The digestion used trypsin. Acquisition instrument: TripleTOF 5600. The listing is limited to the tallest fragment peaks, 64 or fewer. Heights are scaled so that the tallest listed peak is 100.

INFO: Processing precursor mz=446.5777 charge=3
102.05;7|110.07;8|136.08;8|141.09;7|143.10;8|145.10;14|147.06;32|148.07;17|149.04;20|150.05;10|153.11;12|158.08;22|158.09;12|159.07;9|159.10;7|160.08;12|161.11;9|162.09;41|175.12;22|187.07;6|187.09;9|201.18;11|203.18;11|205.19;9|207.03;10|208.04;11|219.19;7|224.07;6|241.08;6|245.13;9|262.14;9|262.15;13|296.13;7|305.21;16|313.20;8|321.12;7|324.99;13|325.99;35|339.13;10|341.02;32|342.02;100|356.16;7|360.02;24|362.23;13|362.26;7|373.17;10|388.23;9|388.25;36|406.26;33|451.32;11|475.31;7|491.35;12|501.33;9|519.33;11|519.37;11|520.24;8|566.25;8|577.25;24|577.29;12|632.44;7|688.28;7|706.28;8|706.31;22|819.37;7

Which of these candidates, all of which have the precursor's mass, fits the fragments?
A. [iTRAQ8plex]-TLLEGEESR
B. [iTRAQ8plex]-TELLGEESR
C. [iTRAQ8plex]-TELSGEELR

A = [iTRAQ8plex]-TLLEGEESR. Ion types: b and y; matched: 8 for A, 5 for B and 2 for C.

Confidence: 0.99
Peak annotations: 158.09 = y1-NH3+, 175.12 = y1+, 262.15 = y2+, 305.21 = cleaved tag, 406.26 = b1+, 491.35 = a2+, 501.33 = b2-H2O+, 520.24 = y4+, 577.25 = y5+, 632.44 = b3+, 688.28 = y6-H2O+, 706.31 = y6+, 819.37 = y7+